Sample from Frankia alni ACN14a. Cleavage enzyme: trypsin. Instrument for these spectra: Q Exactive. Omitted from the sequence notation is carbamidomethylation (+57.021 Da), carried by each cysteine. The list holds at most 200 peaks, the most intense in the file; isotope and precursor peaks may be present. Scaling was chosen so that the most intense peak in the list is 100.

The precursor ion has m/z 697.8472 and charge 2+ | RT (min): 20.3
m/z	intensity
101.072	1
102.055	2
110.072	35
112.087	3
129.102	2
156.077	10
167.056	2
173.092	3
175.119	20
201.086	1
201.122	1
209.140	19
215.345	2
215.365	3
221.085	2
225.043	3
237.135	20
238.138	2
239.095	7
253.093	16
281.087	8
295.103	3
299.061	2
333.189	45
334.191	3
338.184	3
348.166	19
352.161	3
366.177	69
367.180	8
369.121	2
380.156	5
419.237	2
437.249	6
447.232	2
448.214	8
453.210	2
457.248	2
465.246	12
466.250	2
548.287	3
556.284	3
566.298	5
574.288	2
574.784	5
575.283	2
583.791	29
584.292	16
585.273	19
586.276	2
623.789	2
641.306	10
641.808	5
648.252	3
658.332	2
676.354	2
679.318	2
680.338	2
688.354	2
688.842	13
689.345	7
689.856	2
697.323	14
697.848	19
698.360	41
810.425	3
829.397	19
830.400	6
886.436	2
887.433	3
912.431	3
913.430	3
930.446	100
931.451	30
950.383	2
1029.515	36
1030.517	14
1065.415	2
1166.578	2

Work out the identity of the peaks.
175.119 [y1] | 333.189 [y3] | 448.214 [y4] | 585.273 [y5] | 829.397 [y7] | 930.446 [y8] | 1029.515 [y9] | 1166.578 [y10] | 583.791 [y10++] | 641.306 [y11++] | 366.177 [b3] | 465.246 [b4] | 566.298 [b5] | 810.425 [b7] | 912.431 [y8-H2O] | 574.784 [y10-H2O++] | 348.166 [b3-H2O] | 447.232 [b4-H2O] | 548.287 [b5-H2O] | 679.318 [b6-H2O] | 201.122 [a2] | 338.184 [a3] | 437.249 [a4] | 688.842 [precursor-H2O++] | 697.848 [precursor++] | 209.140 [int HV-CO] | 237.135 [int HV] | 253.093 [int DH] | 352.161 [int DHV] | 453.210 [int DHVT] | 110.072 [imm. H] | 112.087 [imm. R-NH3] | 238.138 [int HV 13C] | 334.191 [y3 13C] | 367.180 [b3 13C] | 466.250 [b4 13C] | 575.283 [y10-H2O++ 13C] | 584.292 [y10++ 13C] | 586.276 [y5 13C] | 641.808 [y11++ 13C] | 689.345 [precursor-H2O++ 13C] | 830.400 [y7 13C] | 913.430 [y8-H2O 13C] | 931.451 [y8 13C] | 1030.517 [y9 13C]

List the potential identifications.
- IDHVTMLHDGTR - 0.99

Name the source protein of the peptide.
Terpene synthesis protein (FRAAL5491, Q0REI6), residues 87 to 98.